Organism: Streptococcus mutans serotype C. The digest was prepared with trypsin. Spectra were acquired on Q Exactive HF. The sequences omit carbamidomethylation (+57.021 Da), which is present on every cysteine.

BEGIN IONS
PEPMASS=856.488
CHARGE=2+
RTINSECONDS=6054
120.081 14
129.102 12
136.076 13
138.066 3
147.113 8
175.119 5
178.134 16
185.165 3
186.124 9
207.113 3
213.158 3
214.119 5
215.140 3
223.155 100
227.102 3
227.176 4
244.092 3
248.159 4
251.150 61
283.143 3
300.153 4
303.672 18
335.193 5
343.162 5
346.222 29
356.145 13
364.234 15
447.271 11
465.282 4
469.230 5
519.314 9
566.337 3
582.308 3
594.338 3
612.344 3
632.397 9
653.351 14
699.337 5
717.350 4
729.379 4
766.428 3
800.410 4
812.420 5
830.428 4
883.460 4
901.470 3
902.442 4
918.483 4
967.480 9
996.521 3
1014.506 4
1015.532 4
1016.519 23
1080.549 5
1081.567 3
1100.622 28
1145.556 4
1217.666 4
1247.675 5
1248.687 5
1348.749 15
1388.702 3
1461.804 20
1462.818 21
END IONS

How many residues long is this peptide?
Number of residues: 15.

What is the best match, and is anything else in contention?
HIITFPEEILALSTK
Confidence: 99%
Close rivals: none found

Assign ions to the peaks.
ion	m/z
a2	223.155
b2	251.150
b3-H2O	346.222
y10	1100.622
y13 isotope	1462.818
y13	1461.804
y12	1348.749
b3	364.234
immonium F	120.081
int(PEEILA)	653.351
int(PEE)	356.145
y1-H2O	129.102
b4-H2O	447.271
y6	632.397
y5	519.314
b8	967.480
y1	147.113
y3	335.193
int(PEEI)	469.230
y11 isotope	1248.687
y11	1247.675
y2	248.159
int(II)	227.176
b4	465.282
int(PE)	227.102
b5-H2O	594.338
int(IT)	215.140
b5	612.344

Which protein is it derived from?
Phosphate import ATP-binding protein PstB 2 (pstB2, Q8DU23), residues 10 to 24.

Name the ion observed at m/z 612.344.
m/z 612.344 is due to b5, that is, the first 5 residues (HIITF), charge 1+.